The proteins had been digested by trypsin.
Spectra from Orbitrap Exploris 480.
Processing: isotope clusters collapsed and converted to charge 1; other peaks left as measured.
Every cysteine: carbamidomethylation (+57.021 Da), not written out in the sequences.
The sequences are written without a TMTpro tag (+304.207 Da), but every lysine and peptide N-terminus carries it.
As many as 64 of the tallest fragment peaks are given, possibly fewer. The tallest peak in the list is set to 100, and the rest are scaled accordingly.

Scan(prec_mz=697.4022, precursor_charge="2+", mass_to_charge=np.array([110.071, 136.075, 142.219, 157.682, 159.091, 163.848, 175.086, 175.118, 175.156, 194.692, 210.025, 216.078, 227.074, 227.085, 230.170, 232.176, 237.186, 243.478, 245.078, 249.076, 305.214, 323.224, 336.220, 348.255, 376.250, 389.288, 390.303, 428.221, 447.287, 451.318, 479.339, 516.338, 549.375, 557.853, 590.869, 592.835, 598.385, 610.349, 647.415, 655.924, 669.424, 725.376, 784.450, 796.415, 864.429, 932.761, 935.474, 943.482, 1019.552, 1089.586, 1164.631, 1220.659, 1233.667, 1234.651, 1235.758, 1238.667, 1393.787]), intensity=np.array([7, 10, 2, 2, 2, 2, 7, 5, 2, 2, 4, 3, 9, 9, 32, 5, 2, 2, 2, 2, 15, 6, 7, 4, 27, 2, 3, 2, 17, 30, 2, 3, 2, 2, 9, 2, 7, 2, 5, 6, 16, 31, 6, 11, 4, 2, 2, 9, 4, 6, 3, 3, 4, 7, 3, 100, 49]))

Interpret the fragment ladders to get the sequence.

Precursor m/z 697.4022, charge 2+, neutral mass 1392.790 Da.

We read the y series from the C-terminus, starting from water plus a proton (19.018):
y1 451.318: +432.300 = K(+304.21)
y2 598.385: +147.067 = F
y3 669.424: +71.039 = A
y4 784.450: +115.026 = D
What remains between the final y ion and the whole peptide (MH+)? 609.35 = an unread stretch

Reading from the N-terminal end, the b series starts at a proton (1.007):
b1 376.250: +375.243 = A with the terminal +304.21
b2 447.287: +71.037 = A
b3 610.349: +163.062 = Y
b4 725.376: +115.027 = D
b5 796.415: +71.039 = A
b6 943.482: +147.067 = F
Remaining mass between the last b ion and MH+ - H2O: 432.30 = K(+304.21)

The spectrum is assigned to AAYDAFK, calculated mass 1392.790 Da.

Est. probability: 99%
Interpreted peaks:
  451.318 y1
  598.385 y2
  669.424 y3
  784.450 y4
  376.250 b1
  447.287 b2
  610.349 b3
  725.376 b4
  796.415 b5
  943.482 b6
  348.255 a1
  1393.787 precursor
  136.075 imm. Y
  305.214 tag ion